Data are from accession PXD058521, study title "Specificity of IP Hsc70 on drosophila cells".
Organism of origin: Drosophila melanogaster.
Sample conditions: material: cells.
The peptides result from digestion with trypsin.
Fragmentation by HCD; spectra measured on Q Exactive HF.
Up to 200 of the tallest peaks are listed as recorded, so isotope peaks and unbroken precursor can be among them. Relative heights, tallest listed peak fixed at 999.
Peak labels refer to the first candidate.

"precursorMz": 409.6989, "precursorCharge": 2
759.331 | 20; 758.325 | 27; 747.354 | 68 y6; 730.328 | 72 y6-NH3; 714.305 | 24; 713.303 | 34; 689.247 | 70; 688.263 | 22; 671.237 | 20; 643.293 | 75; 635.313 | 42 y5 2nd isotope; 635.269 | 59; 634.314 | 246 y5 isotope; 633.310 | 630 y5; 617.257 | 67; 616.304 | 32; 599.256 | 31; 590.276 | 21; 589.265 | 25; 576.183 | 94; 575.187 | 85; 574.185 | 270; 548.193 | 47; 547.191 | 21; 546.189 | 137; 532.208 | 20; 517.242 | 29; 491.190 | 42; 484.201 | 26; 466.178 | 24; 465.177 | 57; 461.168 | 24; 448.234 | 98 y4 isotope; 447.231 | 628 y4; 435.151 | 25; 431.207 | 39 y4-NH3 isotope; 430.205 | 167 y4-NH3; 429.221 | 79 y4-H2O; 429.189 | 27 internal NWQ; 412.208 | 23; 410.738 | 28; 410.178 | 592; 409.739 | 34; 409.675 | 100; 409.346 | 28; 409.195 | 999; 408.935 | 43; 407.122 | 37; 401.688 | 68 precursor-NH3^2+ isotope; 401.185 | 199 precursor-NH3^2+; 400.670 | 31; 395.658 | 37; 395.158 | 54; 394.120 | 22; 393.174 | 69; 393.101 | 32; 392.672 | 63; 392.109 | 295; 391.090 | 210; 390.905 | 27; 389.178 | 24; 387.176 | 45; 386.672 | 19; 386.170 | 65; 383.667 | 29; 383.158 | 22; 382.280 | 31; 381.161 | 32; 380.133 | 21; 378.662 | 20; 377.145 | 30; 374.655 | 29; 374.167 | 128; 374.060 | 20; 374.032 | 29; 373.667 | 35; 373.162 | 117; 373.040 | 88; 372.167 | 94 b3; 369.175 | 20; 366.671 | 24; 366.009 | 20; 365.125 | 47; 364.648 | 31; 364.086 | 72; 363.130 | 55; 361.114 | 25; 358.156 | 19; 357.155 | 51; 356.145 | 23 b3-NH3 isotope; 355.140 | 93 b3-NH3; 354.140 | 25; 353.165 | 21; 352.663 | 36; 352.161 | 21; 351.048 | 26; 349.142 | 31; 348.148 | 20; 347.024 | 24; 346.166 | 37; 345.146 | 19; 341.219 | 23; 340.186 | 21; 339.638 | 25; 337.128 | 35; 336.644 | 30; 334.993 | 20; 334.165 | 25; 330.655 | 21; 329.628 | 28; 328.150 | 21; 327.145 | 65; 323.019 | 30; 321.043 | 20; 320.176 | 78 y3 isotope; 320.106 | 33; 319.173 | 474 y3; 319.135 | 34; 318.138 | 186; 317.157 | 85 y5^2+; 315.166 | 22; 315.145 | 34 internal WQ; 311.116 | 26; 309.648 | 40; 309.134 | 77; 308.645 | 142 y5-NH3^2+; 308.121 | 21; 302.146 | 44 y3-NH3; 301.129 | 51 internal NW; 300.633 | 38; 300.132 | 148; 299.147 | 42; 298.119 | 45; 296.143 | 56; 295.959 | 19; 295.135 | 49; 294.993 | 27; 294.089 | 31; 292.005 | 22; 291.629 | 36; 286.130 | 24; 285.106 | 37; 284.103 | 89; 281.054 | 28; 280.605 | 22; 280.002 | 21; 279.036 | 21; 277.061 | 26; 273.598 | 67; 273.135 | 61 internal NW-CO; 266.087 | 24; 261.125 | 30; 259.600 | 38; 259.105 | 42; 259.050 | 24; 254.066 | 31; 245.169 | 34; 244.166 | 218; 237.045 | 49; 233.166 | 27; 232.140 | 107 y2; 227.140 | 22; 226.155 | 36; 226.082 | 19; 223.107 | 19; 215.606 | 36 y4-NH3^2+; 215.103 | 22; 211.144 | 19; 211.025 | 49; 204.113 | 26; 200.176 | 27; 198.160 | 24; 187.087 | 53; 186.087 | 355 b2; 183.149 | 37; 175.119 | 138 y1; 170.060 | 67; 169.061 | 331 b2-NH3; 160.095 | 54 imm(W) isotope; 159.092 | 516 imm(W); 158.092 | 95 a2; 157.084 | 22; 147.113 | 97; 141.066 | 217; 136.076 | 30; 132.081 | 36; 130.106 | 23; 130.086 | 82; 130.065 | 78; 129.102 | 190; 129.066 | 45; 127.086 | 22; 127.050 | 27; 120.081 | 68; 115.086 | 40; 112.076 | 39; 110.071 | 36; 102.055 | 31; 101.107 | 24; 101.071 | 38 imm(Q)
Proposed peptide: ANWQSGR
Conf.: 99%
Lower-ranked matches: none found
Modified residues: none
Chemical formula: C34H51N13O11
Error: +0.2 ppm
Share of listed intensity explained: 36%
Protein's organism: Drosophila melanogaster
Measured neutral mass: 817.383 Da